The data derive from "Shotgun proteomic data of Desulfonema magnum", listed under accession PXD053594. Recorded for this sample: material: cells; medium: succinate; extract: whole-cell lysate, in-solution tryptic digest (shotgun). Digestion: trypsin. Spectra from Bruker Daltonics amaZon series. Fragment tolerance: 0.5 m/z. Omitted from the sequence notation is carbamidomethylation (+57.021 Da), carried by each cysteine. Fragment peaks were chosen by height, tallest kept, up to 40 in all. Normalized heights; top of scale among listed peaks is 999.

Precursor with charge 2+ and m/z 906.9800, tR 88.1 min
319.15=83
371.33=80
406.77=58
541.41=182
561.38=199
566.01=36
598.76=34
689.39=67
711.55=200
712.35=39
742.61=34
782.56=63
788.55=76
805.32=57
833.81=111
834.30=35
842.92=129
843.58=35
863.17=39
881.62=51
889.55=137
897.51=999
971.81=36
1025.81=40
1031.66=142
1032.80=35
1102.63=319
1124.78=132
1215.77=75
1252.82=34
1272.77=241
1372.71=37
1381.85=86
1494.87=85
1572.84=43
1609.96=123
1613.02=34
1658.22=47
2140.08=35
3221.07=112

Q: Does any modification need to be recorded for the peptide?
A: No.

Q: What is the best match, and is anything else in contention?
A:
1) KIEAVGLADQVQEIDGK	0.99

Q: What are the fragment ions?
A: 319.15: y3; 561.38: y5; 689.39: y6; 788.55: y7; 1031.66: y9; 1102.63: y10; 1215.77: y11; 1272.77: y12; 842.92: y16++; 371.33: b3; 541.41: b5; 711.55: b7; 782.56: b8; 897.51: b9; 1025.81: b10; 1124.78: b11; 1252.82: b12; 1381.85: b13; 1494.87: b14; 1609.96: b15; 833.81: b16++ or y16-H2O++; 1032.80: y9 isotope